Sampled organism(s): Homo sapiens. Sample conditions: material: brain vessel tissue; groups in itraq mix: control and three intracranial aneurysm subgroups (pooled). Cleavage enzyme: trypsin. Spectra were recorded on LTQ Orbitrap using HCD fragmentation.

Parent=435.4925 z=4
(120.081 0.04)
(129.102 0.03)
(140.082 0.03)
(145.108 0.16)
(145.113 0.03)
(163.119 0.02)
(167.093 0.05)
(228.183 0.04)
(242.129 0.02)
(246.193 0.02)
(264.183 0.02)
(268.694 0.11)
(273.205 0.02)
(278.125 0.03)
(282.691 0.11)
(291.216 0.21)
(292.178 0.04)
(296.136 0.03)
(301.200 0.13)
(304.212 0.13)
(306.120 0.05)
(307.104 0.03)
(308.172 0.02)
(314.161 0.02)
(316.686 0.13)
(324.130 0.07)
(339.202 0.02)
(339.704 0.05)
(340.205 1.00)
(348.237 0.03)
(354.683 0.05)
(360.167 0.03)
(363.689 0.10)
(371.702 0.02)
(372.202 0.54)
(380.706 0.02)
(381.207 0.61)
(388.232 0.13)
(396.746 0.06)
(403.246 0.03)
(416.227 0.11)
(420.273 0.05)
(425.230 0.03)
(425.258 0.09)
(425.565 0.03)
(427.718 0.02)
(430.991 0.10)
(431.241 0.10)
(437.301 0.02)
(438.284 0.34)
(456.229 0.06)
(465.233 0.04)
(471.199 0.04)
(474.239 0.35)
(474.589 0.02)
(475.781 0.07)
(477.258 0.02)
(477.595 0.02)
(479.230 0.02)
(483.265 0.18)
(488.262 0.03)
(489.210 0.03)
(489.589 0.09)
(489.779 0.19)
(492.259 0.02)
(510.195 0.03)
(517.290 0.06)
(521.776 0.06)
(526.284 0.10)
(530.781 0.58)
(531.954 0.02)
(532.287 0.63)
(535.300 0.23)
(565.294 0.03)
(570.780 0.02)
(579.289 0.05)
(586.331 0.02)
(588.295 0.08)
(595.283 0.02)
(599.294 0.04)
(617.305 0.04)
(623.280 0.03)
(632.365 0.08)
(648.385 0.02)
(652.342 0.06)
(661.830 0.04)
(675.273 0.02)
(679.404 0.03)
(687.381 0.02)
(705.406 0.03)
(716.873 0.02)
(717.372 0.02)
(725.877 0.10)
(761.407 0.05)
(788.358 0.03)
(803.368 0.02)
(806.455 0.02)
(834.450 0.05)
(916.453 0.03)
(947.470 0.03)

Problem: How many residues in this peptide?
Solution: It has 10 residues.

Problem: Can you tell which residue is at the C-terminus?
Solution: K, that is, lysine.

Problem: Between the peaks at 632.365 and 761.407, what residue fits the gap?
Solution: The spacing of 129.042 matches glutamate (E), whose residue mass is 129.043.

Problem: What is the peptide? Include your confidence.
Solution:
1) (+144.10)-FK(+144.10)DLGEEH(+57.02)FK(+144.10) | probable

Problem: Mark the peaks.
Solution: 340.205 is b3^2 | 381.207 is y4^2 | 530.781 is y7^2 | 372.202 is y4-H2O^2 | 474.239 is y6^2 | 438.284 is y2 | 291.216 is y1 | 489.779 is b6^2 | 483.265 is y9^3 | 145.108 is cleaved tag | 388.232 is b4-NH3^2 | 316.686 is y3^2 | 282.691 is b2^2 | 431.241 is p-NH3^4 | 430.991 is p-H2O^4 | 425.258 is b5^2 | 588.295 is y8^2 | 632.365 is y3 | 324.130 is int. EH(+57.02) | 521.776 is y7-H2O^2 | 396.746 is b4^2 | 579.289 is y8-H2O^2 | 761.407 is y4 | 420.273 is y2-H2O | 306.120 is int. EH(+57.02)-H2O | 471.199 is int. EH(+57.02)F | 292.178 is b1 | 120.081 is imm F | 465.233 is y6-H2O^2 | 947.470 is y6 | 679.404 is b3 | 510.195 is int. GEEH(+57.02) | 296.136 is int. EH(+57.02)-CO | 308.172 is y3-NH3^2 | 264.183 is a1 | 273.205 is y1-H2O

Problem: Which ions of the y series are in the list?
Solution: y1, y2, y3, y4, y6, y7, y8 and y9.

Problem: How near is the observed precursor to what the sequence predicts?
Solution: Calculated m/z 435.4927 implies an error of -0.4 ppm.